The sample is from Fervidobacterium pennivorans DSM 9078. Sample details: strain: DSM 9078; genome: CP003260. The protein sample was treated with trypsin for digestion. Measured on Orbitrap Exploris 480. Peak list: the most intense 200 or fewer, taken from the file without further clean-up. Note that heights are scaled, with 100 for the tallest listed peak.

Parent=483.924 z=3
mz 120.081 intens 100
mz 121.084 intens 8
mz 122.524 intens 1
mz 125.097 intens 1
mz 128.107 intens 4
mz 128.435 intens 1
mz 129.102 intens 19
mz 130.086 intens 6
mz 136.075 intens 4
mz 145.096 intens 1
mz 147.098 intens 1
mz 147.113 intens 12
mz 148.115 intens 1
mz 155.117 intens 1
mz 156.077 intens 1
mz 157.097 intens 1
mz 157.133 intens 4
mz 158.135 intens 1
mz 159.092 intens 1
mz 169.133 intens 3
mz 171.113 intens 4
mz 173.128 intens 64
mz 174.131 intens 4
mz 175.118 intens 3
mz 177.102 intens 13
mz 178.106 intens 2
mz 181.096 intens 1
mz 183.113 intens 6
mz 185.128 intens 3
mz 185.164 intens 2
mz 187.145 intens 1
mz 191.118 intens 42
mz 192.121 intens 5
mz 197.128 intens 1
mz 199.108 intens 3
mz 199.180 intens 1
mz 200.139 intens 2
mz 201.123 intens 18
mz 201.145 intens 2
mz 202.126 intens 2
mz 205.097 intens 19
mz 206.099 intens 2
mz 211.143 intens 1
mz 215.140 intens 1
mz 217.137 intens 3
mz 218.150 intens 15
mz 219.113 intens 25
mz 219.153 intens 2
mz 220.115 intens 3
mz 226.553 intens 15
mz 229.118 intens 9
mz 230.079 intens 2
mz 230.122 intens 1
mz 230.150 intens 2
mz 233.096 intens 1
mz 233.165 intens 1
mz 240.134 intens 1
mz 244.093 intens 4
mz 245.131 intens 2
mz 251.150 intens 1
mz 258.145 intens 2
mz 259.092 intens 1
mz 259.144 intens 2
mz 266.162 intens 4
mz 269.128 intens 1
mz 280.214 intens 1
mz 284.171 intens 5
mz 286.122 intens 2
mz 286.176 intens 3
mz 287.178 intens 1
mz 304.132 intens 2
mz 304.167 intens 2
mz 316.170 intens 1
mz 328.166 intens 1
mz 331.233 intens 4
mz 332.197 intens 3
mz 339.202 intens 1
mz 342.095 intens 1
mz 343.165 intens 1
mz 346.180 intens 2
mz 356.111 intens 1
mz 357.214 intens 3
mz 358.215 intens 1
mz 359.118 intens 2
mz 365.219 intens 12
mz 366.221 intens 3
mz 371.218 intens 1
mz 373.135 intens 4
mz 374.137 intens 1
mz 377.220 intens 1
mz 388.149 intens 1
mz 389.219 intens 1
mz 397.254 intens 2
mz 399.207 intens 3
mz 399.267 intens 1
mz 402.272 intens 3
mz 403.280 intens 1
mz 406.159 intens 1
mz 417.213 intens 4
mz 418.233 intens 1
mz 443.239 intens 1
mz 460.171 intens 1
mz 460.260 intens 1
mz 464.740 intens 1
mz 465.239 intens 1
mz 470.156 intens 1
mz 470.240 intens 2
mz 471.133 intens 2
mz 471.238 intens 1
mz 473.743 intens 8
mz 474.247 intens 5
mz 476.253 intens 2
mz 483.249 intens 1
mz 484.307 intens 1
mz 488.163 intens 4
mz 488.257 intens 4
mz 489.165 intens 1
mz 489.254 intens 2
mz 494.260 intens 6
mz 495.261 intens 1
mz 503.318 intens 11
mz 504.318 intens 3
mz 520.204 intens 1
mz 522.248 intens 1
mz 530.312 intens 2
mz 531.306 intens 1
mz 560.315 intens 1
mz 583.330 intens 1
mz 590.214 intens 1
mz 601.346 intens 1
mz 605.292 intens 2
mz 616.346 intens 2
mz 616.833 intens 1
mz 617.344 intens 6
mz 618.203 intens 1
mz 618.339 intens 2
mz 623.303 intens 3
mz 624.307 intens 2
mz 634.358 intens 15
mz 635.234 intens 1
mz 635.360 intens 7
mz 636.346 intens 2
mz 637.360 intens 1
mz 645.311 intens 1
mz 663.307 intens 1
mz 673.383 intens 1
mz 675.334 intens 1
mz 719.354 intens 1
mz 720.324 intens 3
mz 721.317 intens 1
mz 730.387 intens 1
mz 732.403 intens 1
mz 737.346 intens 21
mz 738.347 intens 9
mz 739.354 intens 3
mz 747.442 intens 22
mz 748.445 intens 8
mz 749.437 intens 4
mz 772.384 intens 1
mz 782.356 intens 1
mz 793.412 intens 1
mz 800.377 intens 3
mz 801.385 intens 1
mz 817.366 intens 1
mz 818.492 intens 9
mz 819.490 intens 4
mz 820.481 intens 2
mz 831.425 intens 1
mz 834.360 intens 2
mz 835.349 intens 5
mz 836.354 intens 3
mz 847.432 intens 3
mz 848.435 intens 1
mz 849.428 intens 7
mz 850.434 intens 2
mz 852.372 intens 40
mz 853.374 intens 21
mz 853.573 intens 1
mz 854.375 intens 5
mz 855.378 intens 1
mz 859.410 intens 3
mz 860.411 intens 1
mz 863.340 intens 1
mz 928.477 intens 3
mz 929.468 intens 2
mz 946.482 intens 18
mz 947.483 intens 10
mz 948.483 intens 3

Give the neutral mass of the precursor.
Multiplying (m/z − 1.00728) by 3 gives a neutral mass of 1448.750 Da.

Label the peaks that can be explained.
147.113 -> y1 +K, 284.171 -> y2 +H, 397.254 -> y3 +L, 560.315 -> y4 +Y, 617.344 -> y5 +G, 849.428 -> y7 +TM, 946.482 -> y8 +P, 473.743 -> y8++, 201.123 -> b2 +SI, 258.145 -> b3 +G, 129.102 -> y1-H2O, 130.086 -> y1-NH3, 266.162 -> y2-H2O, 831.425 -> y7-H2O, 928.477 -> y8-H2O, 464.740 -> y8-H2O++, 183.113 -> b2-H2O, 240.134 -> b3-H2O, 583.330 -> b6-H2O, 173.128 -> a2, 230.150 -> a3, 304.167 -> int(GFV), 471.238 -> int(GYLH), 120.081 -> immonium F, 136.075 -> immonium Y, 121.084 -> immonium F isotope, 148.115 -> y1 isotope, 174.131 -> a2 isotope, 202.126 -> b2 isotope, 465.239 -> y8-H2O++ isotope, 474.247 -> y8++ isotope, 850.434 -> y7 isotope, 947.483 -> y8 isotope, 948.483 -> y8 2nd isotope

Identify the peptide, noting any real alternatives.
SIGFVPTMGYLHK
Probability: 99%
Probably mixed in: FALMTAIAK (2+), giving 218.150 -> y2, 219.113 -> b2, 331.233 -> y3, 332.197 -> b3, 402.272 -> y4, 503.318 -> y5, 634.358 -> y6, 747.442 -> y7